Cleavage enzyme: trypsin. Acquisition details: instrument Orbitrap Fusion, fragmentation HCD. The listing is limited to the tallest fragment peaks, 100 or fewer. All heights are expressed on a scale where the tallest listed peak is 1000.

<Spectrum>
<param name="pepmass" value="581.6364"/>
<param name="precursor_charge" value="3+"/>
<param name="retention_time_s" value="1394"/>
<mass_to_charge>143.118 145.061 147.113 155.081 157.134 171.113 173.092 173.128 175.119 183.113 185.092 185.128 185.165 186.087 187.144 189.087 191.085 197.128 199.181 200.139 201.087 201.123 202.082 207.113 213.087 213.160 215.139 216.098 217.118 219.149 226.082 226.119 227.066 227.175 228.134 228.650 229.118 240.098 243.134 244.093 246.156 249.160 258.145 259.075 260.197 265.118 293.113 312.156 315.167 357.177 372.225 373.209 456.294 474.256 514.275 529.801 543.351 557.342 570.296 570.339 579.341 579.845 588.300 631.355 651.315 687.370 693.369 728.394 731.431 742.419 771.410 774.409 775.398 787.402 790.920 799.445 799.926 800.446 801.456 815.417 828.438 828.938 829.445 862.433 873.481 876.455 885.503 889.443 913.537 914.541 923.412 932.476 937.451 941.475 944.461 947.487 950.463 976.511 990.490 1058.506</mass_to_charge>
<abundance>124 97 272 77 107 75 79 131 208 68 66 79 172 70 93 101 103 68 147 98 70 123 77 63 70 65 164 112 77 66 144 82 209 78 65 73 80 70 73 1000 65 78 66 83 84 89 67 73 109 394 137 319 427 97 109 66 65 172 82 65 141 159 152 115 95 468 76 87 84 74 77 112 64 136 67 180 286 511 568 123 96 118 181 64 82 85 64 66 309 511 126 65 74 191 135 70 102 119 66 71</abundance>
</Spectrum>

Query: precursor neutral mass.
The calculation (m/z − 1.00728) × 3 returns 1741.887 Da.

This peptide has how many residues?
Length: 18 residues.

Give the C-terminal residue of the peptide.
Arginine, symbol R.

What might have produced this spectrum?
SGGGVRPGFEGGQTPLAR - 0.99

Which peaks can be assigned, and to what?
145.061 b2
175.119 y1
202.082 b3
228.650 y4^2
246.156 y2
456.294 y4
514.275 b6
557.342 y5
651.315 b8-NH3
693.369 y13^2
742.419 y7
771.410 y15^2
790.920 y16-H2O^2
799.445 y8
799.926 y16^2
815.417 b9
828.438 y17^2
828.938 y17^2 M+1
829.445 y17^2 M+2
944.461 b10
1058.506 b12